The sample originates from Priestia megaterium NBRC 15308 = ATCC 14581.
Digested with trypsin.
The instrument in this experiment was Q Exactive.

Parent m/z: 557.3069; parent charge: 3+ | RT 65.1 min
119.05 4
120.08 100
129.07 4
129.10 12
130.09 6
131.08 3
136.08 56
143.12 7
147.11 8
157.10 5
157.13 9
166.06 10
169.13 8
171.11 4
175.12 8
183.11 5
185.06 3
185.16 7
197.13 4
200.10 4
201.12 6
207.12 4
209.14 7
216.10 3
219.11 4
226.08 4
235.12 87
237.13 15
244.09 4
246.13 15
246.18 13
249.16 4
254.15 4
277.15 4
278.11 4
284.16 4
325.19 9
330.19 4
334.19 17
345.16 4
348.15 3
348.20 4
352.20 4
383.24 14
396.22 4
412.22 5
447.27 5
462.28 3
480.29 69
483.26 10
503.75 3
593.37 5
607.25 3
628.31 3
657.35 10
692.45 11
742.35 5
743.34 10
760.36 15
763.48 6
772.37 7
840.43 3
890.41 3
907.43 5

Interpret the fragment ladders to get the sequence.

Precursor at m/z 557.3069 and 3+, hence neutral mass 1668.899 Da.

y ladder, read from the C-terminal end, beginning with water plus a proton (19.018):
y1 147.11: +128.09 = K
y2 246.18: +99.07 = V
y3 383.24: +137.06 = H
y4 480.29: +97.05 = P
y5 593.37: +113.08 = L/I
y6 692.45: +99.08 = V
y7 763.48: +71.03 = A
MH+ minus the last y ion: 906.43 = residues left unassigned

The b ladder begins at 1.007 (a proton) and is read from the N-terminus:
b? 284.16: +283.15 = residues left unassigned
b? 412.22: +128.06 = Q
b? 483.26: +71.04 = A
b? 760.36: +277.10 = a gap (could be N + Y, in either order)
b? 907.43: +147.07 = F

Combined: {283.15}QA{277.10}FAVLPHVK. These steps give only the mass of each gap. I and L are not distinguished.

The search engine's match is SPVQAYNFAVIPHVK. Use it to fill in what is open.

283.15 = SPV (calculated 283.153)
277.10 = YN (calculated 277.106)
The peptide's calculated mass is 1668.899 Da.

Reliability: firm, 99%
Explained peaks:
imm F 120.08
int. PH 235.12
y4 480.29
imm Y 136.08
int. PHV 334.19
int. HV 237.13
b7 760.36
y3 383.24
y2 246.18
y1-18 129.10
y6 692.45
b5 483.26
b7-17 743.34
int. PVQ 325.19
int. PV-28 169.13
y1 147.11
int. HV-28 209.14
int. AV-28 143.12
y7 763.48
y1-17 130.09
b4 412.22
y5 593.37
int. VIPH 447.27
b8 907.43
b7-18 742.35
a2 157.10
int. AV 171.11
int. IPH 348.20
int. YN 278.11
int. PVQA 396.22
int. PV 197.13
b3 284.16
int. QA 200.10
int. FA 219.11
int. PH-28 207.12
b6-18 628.31
y4-18 462.28
b8-17 890.41